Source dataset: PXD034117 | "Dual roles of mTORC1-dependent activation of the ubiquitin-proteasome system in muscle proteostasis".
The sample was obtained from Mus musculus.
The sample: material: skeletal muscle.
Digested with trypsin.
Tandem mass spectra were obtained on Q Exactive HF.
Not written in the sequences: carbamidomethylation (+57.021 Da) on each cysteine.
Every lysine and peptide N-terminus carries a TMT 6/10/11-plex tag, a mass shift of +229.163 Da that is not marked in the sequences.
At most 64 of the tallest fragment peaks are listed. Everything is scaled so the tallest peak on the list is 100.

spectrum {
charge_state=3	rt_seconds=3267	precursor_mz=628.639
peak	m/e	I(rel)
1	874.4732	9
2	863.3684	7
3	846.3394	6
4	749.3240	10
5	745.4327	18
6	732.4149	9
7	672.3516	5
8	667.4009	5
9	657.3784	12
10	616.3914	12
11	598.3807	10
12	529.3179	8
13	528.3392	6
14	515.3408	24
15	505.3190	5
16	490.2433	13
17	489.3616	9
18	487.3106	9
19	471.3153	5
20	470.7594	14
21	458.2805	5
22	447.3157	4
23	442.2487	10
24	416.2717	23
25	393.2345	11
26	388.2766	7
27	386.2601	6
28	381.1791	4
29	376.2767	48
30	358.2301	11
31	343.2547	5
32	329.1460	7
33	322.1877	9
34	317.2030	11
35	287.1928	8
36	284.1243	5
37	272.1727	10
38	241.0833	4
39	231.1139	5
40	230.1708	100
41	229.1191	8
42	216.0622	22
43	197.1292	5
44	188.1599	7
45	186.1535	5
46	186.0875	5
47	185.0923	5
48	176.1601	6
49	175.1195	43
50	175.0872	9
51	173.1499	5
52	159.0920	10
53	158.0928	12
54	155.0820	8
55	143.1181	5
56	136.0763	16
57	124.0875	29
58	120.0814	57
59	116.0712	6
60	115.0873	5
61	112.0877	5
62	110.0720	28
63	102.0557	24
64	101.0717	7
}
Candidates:
- SVVTEEFNGSDWER, probability 99%
Mods: only the fixed ones
Monoisotopic mass: 1882.8900 Da
Share of listed intensity explained: 49%
Backbone bonds with an ion: 10 of 13
Protein's organism: Mus musculus
Measured neutral mass: 1882.895 Da
Stretches of unproven order: G9-D11, W12-E13
Matched peaks: 102.0557 imm. E, 112.0877 imm. R-17, 120.0814 imm. F, 158.0928 y1-17, 159.0920 imm. W, 175.1195 y1, 230.1708 cleaved tag, 317.2030 b1, 388.2766 a2, 416.2717 b2, 490.2433 y3, 515.3408 b3, 598.3807 b4-18, 616.3914 b4, 745.4327 b5, 749.3240 y6, 846.3394 y7-17, 863.3684 y7, 874.4732 b6